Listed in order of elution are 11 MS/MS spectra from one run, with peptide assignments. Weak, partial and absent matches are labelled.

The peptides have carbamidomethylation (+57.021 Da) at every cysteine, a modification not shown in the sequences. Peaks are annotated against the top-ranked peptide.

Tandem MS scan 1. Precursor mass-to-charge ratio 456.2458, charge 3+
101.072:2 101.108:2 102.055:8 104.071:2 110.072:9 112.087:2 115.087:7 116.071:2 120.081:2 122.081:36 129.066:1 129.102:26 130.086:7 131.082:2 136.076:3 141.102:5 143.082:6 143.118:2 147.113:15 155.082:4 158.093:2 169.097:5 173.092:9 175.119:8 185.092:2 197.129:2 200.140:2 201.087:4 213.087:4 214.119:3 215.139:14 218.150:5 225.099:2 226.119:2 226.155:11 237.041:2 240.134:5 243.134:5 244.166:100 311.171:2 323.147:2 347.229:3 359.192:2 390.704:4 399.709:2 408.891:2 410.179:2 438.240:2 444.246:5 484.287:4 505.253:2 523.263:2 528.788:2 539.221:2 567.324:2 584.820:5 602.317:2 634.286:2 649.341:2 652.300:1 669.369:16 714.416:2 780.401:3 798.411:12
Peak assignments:
147.113,y1 +K
218.150,y2 +A
444.246,y4 +PE
714.416,y7 +AAK
528.788,y11^2
408.891,y13^3 +PA
143.082,b2 +AA
240.134,b3 +P
311.171,b4 +A
129.102,y1-18
130.086,y1-17
200.140,y2-18
115.087,a2
101.108,imm K
102.055,imm E
Rank 1: AAPAAAAEAAKPEAK (0.50); or QRRQEPQPEAK (0.25)
More than one peptide fits the precursor and some of the fragments.

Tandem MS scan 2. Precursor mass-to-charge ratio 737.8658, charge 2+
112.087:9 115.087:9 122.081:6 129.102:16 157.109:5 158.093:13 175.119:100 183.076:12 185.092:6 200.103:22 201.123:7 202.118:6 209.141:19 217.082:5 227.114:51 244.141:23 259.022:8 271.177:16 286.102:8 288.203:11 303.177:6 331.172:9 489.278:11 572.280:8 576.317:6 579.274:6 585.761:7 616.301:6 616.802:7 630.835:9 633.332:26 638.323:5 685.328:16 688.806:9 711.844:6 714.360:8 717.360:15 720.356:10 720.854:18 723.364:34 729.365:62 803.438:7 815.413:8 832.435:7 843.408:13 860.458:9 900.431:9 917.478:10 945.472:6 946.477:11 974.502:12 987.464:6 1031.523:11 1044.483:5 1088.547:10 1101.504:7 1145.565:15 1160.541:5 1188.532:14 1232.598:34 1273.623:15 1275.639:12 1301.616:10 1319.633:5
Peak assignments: none
Rank 1: no peptide assigned

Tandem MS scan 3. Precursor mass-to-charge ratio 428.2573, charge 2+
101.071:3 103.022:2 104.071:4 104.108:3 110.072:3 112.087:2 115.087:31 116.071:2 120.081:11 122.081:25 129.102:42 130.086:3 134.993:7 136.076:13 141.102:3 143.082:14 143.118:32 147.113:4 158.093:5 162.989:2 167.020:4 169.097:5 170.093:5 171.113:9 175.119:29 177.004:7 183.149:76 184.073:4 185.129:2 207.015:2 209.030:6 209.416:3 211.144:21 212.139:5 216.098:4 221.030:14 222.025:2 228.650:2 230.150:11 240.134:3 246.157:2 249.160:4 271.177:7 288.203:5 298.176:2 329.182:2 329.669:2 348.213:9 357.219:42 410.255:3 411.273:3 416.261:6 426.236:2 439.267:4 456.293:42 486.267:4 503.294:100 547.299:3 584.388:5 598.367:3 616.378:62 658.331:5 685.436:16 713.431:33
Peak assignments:
175.119,y1 +R
288.203,y2 +L
416.261,y3 +Q
503.294,y4 +S
616.378,y5 +L
713.431,y6 +P
357.219,y6^2
143.082,b2 +AA
240.134,b3 +P
158.093,y1-17
271.177,y2-17
486.267,y4-17
598.367,y5-18
348.213,y6-18^2
115.087,a2
212.139,a3
141.102,AP-28 internal
169.097,AP internal
183.149,PL-28 internal
211.144,PL internal
216.098,SQ internal
298.176,PLS internal
329.182,LSQ internal
426.236,PLSQ internal
101.071,imm Q
112.087,imm R-17
Rank 1: AAPLSQLR (0.99)
Modified residues: none
Calculated monoisotopic mass: 854.4974 Da
Explained intensity: 60%
Bonds covered: 6 of 7

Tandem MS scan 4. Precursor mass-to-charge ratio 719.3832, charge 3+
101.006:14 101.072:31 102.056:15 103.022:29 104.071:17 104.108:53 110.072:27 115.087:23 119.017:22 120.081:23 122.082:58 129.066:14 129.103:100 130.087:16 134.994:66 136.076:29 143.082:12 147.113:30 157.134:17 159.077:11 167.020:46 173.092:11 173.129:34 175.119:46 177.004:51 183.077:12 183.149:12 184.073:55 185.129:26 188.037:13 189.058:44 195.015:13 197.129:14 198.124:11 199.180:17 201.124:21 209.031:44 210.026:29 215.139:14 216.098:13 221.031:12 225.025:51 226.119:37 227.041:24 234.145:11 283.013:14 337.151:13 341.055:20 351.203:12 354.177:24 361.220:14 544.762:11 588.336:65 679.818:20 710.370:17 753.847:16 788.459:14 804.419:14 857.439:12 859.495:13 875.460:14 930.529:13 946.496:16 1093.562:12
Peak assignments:
147.113,y1 +K
234.145,y2 +S
588.336,y6
788.459,y8 +TV
859.495,y9 +A
930.529,y10 +A
185.129,b2 +LA
129.103,y1-18
130.087,y1-17
804.419,y17-17^2
157.134,a2
101.072,imm Q
Rank 1: LAASSTAAAQPQQAATVPSGLSK isolated at M+1 (0.80)

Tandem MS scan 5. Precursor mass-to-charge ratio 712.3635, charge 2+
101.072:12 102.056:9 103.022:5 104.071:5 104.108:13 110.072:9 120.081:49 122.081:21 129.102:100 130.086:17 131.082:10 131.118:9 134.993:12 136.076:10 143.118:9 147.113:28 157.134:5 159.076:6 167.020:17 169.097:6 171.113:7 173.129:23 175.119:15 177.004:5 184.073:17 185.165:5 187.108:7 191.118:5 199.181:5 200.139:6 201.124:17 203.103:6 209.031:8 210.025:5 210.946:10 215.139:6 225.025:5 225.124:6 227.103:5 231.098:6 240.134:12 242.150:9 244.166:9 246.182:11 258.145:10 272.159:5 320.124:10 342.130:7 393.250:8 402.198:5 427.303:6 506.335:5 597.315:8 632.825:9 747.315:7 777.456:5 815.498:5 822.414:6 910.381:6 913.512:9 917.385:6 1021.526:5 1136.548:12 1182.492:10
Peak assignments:
147.113,y1 +K
246.182,y2 +V
393.250,y3 +F
506.335,y4 +L
777.456,y7 +AAE
1021.526,y9 +DE
1136.548,y10 +D
632.825,y11^2 +K
159.076,b2 +SA
402.198,b4 +KD
917.385,b9
129.102,y1-18
130.086,y1-17
131.082,a2
102.056,imm E
120.081,imm F
Rank 1: SAKDDEAAELFVK isolated at M+1 (0.99)
Modified residues: none
Calculated monoisotopic mass: 1421.7038 Da
Explained intensity: 41%
Bonds covered: 8 of 12

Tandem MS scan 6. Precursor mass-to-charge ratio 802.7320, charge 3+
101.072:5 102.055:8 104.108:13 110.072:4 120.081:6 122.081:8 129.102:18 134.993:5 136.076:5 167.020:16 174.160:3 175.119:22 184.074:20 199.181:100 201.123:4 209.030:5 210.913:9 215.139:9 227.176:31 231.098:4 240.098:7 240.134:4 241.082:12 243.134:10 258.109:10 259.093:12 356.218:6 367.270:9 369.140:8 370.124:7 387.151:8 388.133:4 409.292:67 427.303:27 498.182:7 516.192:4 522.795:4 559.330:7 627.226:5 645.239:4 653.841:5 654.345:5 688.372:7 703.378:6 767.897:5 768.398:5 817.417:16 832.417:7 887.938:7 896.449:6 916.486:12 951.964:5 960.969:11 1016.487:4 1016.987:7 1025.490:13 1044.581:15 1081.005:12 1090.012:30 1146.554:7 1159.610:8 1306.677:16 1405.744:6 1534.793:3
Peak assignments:
175.119,y1 +R
559.330,y4 +QQK
688.372,y5 +E
817.417,y6 +E
916.486,y7 +V
1044.581,y8 +K
522.795,y8^2
1159.610,y9 +D
1306.677,y10 +F
653.841,y10^2
1405.744,y11 +V
703.378,y11^2
1534.793,y12 +E
767.897,y12^2
832.417,y13^2 +E
896.449,y14^2 +Q
960.969,y15^2 +E
1025.490,y16^2 +E
1090.012,y17^2 +E
1146.554,y18^2 +I
227.176,b2 +II
356.218,b3 +E
887.938,y14-17^2
951.964,y15-18^2
1016.487,y16-18^2
1081.005,y17-18^2
199.181,a2
215.139,IE-28 internal
231.098,EE-28 internal
240.098,EQ-18 internal
241.082,EE-18 internal
243.134,IE internal
258.109,EQ internal
259.093,EE internal
369.140,EEQ-18 internal
370.124,EEE-18 internal
387.151,EEQ internal
388.133,EEE internal
516.192,EEEQ internal
101.072,imm Q
102.055,imm E
120.081,imm F
654.345,y10^2 M+1
768.398,y12^2 M+1
1016.987,y16-18^2 M+1
Rank 1: IIEEEQEEVFDKVEEQQKR isolated at M+1 (0.99)
Modified residues: none
Calculated monoisotopic mass: 2404.1758 Da
Explained intensity: 68%
Bonds covered: 16 of 18

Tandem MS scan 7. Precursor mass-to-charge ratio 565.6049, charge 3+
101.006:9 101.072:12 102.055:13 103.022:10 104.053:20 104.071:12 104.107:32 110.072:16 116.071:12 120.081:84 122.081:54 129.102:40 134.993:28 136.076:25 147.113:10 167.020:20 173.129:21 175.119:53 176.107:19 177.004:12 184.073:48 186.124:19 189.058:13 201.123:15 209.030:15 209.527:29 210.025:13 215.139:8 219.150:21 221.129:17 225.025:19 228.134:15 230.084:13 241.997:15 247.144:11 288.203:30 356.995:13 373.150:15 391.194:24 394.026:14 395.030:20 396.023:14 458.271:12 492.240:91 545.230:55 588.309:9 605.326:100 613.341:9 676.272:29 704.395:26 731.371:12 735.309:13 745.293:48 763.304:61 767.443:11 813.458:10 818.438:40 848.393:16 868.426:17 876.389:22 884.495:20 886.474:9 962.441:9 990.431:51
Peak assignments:
175.119,y1 +R
458.271,y4 +PSV
731.371,y7 +SGE
868.426,y8 +H
221.129,a2
102.055,imm E
104.053,imm M
110.072,imm H
120.081,imm F
Rank 1: FTEGFMIHSGEPSVR isolated at M+1 (0.55)

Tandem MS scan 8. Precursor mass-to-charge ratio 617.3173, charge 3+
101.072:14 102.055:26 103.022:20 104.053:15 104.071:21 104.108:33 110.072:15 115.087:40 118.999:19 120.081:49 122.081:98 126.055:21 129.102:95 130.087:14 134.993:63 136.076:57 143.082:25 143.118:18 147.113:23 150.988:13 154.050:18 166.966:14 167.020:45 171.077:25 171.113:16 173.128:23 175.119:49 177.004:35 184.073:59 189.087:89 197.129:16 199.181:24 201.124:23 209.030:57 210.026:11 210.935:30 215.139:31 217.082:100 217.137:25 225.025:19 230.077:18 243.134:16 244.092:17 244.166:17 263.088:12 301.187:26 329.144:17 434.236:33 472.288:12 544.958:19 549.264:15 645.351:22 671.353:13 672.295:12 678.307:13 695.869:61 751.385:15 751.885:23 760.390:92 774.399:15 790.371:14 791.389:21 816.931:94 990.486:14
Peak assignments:
175.119,y1 +R
434.236,y4 +TTG
549.264,y5 +D
678.307,y6 +E
791.389,y7 +L
645.351,y11^2
695.869,y12^2 +T
760.390,y13^2 +E
816.931,y14^2 +L
544.958,y14^3
217.082,b2 +SE
751.385,y13-18^2
189.087,a2
102.055,imm E
751.885,y13-18^2 M+1
Rank 1: SELETVRKDLEDTTGR isolated at M+1 (0.99)
Modified residues: none
Calculated monoisotopic mass: 1847.9225 Da
Explained intensity: 34%
Bonds covered: 9 of 15

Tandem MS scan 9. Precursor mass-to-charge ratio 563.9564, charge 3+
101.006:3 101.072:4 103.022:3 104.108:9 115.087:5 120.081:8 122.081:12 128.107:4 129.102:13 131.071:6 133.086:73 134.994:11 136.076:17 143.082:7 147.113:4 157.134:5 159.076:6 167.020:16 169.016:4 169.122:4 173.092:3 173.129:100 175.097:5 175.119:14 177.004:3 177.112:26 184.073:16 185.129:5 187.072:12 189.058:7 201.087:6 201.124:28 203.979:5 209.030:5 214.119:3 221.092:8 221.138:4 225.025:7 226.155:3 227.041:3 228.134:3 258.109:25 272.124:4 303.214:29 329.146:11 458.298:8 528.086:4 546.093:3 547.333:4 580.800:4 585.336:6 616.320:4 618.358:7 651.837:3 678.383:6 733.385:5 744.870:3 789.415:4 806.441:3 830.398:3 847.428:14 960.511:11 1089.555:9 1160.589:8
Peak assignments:
175.119,y1 +R
303.214,y2 +K
618.358,y5 +TVD
733.385,y6 +D
847.428,y7 +N
960.511,y8 +L
1089.555,y9 +E
1160.589,y10 +A
580.800,y10^2
616.320,y11^2 +A
651.837,y12^2 +A
744.870,y14^2 +AD
201.124,b2 +SL
830.398,y7-17
173.129,a2
214.119,AAA internal
258.109,ADA internal
272.124,AAE internal
329.146,ADAA internal
Rank 1: SLADAAAELNDTVDKR isolated at M+1 (0.99)
Modified residues: none
Calculated monoisotopic mass: 1687.8377 Da
Explained intensity: 44%
Bonds covered: 11 of 15

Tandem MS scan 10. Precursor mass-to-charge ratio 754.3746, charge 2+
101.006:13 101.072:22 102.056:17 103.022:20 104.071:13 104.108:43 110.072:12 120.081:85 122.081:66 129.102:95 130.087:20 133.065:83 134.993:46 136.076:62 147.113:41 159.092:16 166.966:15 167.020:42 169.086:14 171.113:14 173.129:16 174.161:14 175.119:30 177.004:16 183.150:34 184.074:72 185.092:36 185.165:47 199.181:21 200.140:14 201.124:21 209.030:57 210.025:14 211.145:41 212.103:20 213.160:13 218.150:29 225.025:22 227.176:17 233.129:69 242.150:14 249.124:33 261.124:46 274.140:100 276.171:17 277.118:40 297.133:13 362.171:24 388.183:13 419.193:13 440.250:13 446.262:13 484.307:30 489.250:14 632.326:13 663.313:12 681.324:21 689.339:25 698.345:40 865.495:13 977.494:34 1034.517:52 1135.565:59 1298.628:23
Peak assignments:
274.140,y3 +PSA
388.183,y4 +N
277.118,b2 +FE
681.324,b5 +FKE
663.313,b5-18
249.124,a2
101.072,imm Q
102.056,imm E
120.081,imm F
Rank 1: FEFKEPTLQNPSA (0.65)

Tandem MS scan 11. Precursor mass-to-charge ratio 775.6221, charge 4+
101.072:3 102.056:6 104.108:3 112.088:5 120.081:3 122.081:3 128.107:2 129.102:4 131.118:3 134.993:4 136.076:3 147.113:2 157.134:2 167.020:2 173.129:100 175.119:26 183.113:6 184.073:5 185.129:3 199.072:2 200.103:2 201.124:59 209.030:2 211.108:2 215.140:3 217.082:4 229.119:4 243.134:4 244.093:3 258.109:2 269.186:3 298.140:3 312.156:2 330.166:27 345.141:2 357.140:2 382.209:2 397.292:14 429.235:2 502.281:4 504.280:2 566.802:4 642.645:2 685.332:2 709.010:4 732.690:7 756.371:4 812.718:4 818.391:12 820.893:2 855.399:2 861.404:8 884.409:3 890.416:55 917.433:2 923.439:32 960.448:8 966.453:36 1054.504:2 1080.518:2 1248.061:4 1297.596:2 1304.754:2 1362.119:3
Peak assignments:
175.119,y1 +R
504.280,y4 +LTD
502.281,y8^2
566.802,y9^2 +E
756.371,y12^2 +SYE
820.893,y13^2 +E
642.645,y15^3 +RE
685.332,y16^3 +Q
709.010,y17^3 +A
732.690,y18^3 +A
818.391,y20^3 +QE
861.404,y21^3 +E
890.416,y22^3 +S
923.439,y23^3 +V
966.453,y24^3 +E
201.124,b2 +SL
330.166,b3 +E
429.235,b4 +V
1297.596,b22^2
1054.504,y17-17^2
183.113,b2-18
312.156,b3-18
884.409,b8-18
173.129,a2
199.072,SE-18 internal
200.103,AQ internal
211.108,EV-18 internal
215.140,TI internal
217.082,SE internal
229.119,EV internal
243.134,LE internal
258.109,EQ internal
345.141,SEQ internal
101.072,imm Q
102.056,imm E
112.088,imm R-17
136.076,imm Y
Rank 1: SLEVSEQEAAQREESYEETIRELTDR isolated at M+2 (0.99)
Modified residues: none
Calculated monoisotopic mass: 3096.4483 Da
Explained intensity: 83%
Bonds covered: 15 of 25

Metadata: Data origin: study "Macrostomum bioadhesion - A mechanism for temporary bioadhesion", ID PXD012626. The sample was prepared from Macrostomum lignano. Experimental condition: strain: DV1. Proteolysis was carried out with trypsin. Instrument: Q Exactive; fragmentation: HCD.